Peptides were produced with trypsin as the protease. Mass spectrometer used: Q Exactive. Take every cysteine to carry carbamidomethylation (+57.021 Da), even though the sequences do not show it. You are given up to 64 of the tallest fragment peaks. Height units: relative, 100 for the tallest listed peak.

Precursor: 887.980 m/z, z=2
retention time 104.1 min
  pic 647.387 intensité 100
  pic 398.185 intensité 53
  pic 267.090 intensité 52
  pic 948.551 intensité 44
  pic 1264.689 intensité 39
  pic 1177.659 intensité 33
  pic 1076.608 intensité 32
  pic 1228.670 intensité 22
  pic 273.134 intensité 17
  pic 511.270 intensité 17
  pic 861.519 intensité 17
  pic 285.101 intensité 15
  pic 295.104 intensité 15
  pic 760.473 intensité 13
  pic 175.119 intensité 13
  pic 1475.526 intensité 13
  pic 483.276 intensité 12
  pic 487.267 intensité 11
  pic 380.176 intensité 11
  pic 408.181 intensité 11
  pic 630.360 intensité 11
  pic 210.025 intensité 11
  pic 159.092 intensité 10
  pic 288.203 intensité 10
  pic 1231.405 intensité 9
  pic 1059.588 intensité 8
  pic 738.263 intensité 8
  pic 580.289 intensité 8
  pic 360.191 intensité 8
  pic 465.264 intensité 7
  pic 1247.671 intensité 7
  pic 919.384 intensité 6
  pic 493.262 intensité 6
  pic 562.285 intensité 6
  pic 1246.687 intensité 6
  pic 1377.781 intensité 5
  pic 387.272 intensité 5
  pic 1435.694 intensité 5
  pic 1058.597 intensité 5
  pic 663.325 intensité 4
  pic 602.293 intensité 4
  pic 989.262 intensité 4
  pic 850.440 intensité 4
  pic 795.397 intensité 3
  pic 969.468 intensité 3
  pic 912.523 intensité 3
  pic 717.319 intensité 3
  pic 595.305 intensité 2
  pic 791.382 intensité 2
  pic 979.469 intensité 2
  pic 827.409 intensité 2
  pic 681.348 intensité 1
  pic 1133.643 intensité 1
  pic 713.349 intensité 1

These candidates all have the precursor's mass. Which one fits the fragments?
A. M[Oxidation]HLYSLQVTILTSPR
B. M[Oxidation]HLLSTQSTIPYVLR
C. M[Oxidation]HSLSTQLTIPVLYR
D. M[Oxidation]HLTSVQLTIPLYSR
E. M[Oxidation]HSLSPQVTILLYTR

B

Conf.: 0.99
Peak labels:
y1 175.12
y2 288.20
y3 387.27
y5 647.39
y6 760.47
y7 861.52
y8 948.55
y9 1076.61
y10 1177.66
y11 1264.69
y12 1377.78
b2 285.10
b3 398.19
b4 511.27
b7 827.41
y5-NH3 630.36
y9-H2O 1058.60
y9-NH3 1059.59
y11-H2O 1246.69
y11-NH3 1247.67
b2-H2O 267.09
b3-H2O 380.18
b4-H2O 493.26
b5-H2O 580.29
b8-CH4SO 850.44
a4 483.28
int. PYV 360.19